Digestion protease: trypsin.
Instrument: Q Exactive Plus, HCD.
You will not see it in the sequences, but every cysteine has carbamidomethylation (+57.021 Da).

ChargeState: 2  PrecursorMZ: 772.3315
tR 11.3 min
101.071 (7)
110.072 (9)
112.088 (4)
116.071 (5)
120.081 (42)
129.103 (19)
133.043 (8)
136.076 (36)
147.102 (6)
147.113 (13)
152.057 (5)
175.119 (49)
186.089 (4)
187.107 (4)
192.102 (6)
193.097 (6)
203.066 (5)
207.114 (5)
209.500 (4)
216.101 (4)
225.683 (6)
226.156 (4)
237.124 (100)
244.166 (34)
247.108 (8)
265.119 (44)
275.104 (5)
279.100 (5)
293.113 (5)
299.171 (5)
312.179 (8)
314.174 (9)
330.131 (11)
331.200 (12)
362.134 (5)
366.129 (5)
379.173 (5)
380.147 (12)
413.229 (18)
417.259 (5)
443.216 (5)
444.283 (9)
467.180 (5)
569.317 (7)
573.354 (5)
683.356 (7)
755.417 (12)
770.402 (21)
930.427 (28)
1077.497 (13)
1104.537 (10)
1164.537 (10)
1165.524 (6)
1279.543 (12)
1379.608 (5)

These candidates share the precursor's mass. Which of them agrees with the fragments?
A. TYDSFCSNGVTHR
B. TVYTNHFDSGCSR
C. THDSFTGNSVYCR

Candidate A: TYDSFCSNGVTHR. Totals of matched b and y ions: 13 for A, 1 for B and 1 for C.

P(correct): 99%
Peaks accounted for: 110.072 immonium H | 112.088 immonium R-NH3 | 120.081 immonium F | 133.043 immonium C(cam) | 136.076 immonium Y | 175.119 y1 | 203.066 int(DS) | 237.124 a2 | 247.108 b2-H2O | 265.119 b2 | 279.100 int(YD) | 312.179 y2 | 362.134 b3-H2O | 366.129 int(YDS) | 380.147 b3 | 413.229 y3 | 467.180 b4 | 569.317 y5 | 683.356 y6 | 770.402 y7 | 930.427 y8 | 1077.497 y9 | 1164.537 y10 | 1165.524 y10 isotope | 1279.543 y11